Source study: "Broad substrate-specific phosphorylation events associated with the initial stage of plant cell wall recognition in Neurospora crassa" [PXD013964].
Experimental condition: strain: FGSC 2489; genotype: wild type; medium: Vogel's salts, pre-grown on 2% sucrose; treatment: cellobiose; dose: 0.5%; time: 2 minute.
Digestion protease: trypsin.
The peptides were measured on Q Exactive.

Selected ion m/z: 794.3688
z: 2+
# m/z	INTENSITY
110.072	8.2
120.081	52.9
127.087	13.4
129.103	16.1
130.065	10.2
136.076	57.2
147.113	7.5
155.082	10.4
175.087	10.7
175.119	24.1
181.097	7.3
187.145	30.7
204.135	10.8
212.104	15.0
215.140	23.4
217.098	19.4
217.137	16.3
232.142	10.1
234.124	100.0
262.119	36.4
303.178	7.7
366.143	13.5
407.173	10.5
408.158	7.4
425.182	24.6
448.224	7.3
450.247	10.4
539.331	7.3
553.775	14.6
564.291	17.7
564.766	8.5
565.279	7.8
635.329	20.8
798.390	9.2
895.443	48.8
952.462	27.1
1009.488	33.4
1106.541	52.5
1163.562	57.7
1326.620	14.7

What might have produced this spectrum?
NFYGPGGPYANFAGR [99%]

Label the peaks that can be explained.
- 175.12: y1
- 232.14: y2
- 303.18: y3
- 450.25: y4
- 564.29: y5
- 635.33: y6
- 798.39: y7
- 895.44: y8
- 448.22: y8++
- 952.46: y9
- 1009.49: y10
- 1106.54: y11
- 553.78: y11++
- 1163.56: y12
- 1326.62: y13
- 262.12: b2
- 425.18: b3
- 407.17: b3-H2O
- 408.16: b3-NH3
- 234.12: a2
- 127.09: int. GP-CO
- 155.08: int. GP
- 212.10: int. GPG
- 120.08: immonium F
- 136.08: immonium Y

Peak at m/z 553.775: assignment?
Peak at m/z 553.775, assigned y11++: the last 11 residues (PGGPYANFAGR), charge 2+.

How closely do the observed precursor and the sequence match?
A theoretical m/z of 794.3706 puts the error at -2.3 ppm.

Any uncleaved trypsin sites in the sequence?
No missed sites.

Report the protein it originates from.
Membrane-associated progesterone receptor component 1 (NCU07286, Q7S981), residues 94 to 108.